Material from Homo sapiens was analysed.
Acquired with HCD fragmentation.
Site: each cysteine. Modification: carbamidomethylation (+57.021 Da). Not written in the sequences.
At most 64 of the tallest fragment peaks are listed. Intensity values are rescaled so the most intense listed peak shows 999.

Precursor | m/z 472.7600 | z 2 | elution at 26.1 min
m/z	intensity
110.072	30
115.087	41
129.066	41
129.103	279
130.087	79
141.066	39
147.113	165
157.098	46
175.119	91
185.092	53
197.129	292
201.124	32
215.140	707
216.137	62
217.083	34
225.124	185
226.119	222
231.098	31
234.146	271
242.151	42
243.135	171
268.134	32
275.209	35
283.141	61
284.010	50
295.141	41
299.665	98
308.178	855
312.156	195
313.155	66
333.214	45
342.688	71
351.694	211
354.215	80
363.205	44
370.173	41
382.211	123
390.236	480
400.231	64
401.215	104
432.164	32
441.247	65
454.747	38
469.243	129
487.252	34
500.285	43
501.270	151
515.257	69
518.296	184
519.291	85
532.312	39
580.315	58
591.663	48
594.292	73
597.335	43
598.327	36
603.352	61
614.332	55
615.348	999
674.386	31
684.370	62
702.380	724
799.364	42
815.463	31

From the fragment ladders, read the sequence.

The neutral mass calculated from the precursor m/z 472.7600 and charge 2+ is 943.505 Da.

y ladder from the C-terminus, baseline water + proton = 19.018:
y1 147.113: +128.095 = K
y2 234.146: +87.033 = S
y3 333.214: +99.068 = V
y4 390.236: +57.022 = G
y5 518.296: +128.060 = Q
y6 615.348: +97.052 = P
y7 702.380: +87.032 = S
y8 815.463: +113.083 = L/I
Delta (MH+ - last y): 129.05 = E

The sequence assigned to this spectrum is ELSPQGVSK, and its computed mass is 943.497 Da. Note that the steps do not separate L from I.

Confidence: 99%
Marked peaks:
147.113  y1
234.146  y2
333.214  y3
390.236  y4
518.296  y5
615.348  y6
308.178  y6^2+
702.380  y7
351.694  y7^2+
815.463  y8
243.135  b2
129.103  y1-18
130.087  y1-17
216.137  y2-18
500.285  y5-18
501.270  y5-17
597.335  y6-18
598.327  y6-17
299.665  y6-17^2+
684.370  y7-18
342.688  y7-18^2+
225.124  b2-18
312.156  b3-18
594.292  b6-18
215.140  a2
157.098  internal-GV
185.092  internal-SP
201.124  internal-LS
226.119  internal-PQ
283.141  internal-PQG
370.173  internal-SPQG
382.211  internal-PQGV
469.243  internal-PQGVS